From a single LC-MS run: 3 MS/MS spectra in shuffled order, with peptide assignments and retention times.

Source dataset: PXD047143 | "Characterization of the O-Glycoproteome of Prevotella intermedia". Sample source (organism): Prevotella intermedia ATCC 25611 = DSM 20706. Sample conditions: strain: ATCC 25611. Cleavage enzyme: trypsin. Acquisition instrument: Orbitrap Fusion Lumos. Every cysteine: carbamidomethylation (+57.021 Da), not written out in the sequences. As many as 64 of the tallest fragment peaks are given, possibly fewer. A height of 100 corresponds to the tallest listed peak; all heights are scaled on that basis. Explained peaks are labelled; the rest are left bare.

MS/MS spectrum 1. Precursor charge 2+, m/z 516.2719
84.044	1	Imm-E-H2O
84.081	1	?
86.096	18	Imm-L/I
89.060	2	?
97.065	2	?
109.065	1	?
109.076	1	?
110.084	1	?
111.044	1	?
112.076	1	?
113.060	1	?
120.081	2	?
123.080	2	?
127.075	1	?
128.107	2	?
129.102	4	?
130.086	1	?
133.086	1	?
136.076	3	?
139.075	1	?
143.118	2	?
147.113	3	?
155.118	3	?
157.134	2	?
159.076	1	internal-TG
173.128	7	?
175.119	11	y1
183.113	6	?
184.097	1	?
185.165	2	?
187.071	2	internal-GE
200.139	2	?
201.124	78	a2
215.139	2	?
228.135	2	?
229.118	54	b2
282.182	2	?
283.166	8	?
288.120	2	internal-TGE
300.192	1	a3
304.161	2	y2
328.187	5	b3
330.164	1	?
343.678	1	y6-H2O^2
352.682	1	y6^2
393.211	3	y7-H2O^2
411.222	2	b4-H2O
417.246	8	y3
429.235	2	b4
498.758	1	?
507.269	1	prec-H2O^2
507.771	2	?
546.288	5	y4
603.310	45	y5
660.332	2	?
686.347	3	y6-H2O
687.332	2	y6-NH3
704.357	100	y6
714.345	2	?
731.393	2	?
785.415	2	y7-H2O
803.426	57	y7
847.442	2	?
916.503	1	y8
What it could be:
1. N(deam)LVTGELER: confident, 99%
Recorded at 37.7 min

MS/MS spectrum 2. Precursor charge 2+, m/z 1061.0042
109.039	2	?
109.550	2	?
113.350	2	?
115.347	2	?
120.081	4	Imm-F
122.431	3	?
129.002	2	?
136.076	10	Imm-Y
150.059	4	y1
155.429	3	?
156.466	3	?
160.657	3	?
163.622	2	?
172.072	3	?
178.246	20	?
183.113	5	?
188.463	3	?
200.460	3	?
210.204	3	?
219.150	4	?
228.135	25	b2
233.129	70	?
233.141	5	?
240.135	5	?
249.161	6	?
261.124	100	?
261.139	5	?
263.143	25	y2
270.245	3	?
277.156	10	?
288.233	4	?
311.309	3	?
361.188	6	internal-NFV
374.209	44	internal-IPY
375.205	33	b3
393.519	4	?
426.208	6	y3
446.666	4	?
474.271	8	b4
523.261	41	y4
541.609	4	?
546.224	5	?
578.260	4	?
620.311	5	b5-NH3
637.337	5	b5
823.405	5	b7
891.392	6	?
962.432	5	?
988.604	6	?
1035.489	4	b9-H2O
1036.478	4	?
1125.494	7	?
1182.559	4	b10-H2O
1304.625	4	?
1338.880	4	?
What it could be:
1. LNFVYADETFNGNIPYLM: confident, 99%
Recorded at 63.6 min

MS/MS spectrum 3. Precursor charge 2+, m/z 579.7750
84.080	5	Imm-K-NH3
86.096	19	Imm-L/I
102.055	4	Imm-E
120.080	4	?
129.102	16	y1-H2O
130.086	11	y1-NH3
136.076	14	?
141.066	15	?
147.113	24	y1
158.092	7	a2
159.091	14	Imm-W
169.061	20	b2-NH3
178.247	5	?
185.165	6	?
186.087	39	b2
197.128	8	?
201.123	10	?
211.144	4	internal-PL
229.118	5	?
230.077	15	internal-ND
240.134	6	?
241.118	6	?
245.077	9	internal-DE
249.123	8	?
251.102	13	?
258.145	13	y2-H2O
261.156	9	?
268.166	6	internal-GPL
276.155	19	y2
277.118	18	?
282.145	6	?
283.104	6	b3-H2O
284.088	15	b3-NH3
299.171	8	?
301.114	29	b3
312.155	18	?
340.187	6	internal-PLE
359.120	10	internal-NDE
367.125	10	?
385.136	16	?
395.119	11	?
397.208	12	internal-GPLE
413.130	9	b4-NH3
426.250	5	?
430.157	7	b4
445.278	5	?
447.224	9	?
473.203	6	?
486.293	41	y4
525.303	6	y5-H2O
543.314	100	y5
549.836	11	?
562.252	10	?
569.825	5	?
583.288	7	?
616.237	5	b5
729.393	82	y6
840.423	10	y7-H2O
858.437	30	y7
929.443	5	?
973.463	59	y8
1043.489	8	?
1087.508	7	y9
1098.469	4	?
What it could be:
1. ANDEWGPLEK: confident, 99%
Recorded at 31.4 min